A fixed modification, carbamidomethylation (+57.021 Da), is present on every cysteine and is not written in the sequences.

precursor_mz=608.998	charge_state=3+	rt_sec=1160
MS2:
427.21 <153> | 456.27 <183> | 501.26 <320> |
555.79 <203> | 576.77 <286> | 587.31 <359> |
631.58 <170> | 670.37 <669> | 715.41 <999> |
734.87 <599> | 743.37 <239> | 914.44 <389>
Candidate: SRTIEKPVEDPSELPK
Match confidence: probable, 90%
Formula: C79H133N21O28
Intensity explained: 78%
Bonds covered: 5 of 15
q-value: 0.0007
Order taken from the database: S1-E5, P7-V8, E9-D10, P11-E13, L14-K16
Peak assignments:
ion	m/z
y6	670.37
y8	914.44
y10²⁺	555.79
b5	587.31
b6	715.41
b8²⁺	456.27
b13²⁺	734.87
internal-PSEL	427.21

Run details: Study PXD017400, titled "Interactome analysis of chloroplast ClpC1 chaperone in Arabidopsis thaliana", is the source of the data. The sample originates from Arabidopsis thaliana. Recorded for this sample: material: rosette leaf, StrepTactin affinity eluate. Proteolysis: trypsin. Acquired on Q Exactive.